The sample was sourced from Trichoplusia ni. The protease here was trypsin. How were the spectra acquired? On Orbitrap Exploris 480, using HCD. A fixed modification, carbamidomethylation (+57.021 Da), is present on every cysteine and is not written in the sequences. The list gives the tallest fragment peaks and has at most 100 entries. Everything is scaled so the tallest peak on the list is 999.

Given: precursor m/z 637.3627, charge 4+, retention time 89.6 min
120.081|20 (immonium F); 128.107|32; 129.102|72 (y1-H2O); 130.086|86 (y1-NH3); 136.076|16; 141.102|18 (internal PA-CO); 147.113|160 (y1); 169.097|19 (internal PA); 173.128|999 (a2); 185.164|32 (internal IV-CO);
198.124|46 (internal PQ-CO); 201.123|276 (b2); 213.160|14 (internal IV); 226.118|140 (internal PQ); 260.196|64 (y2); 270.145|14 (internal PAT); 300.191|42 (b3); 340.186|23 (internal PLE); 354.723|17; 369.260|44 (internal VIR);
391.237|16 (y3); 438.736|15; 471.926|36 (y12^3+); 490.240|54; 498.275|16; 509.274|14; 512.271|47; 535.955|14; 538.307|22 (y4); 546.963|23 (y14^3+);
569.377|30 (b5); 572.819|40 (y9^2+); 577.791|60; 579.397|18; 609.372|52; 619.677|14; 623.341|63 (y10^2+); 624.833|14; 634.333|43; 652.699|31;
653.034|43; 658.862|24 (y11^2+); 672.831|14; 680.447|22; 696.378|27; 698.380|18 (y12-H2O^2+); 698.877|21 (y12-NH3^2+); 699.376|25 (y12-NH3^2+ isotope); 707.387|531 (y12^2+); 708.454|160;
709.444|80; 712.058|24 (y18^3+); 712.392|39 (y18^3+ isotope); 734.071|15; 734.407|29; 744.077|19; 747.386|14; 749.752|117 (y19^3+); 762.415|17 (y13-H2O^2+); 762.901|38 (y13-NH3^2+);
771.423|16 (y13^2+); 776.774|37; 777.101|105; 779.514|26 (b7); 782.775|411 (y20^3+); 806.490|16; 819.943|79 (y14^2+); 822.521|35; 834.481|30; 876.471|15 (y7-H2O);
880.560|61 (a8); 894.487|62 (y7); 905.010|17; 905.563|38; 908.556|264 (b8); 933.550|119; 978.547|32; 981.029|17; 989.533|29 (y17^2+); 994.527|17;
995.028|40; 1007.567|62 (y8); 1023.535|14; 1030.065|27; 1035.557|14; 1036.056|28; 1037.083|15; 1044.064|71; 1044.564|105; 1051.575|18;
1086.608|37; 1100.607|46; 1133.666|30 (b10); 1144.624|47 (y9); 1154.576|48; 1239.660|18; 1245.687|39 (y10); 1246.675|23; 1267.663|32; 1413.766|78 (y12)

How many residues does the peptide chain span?
Residues: 22.

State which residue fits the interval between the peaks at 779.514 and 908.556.
The interval measures 129.042 and matches glutamate (E), residue mass 129.043.

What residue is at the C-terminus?
It is lysine (K).

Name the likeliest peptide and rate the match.
SIVIRPLEPQPATHLAREFMIK
ID confidence: 0.99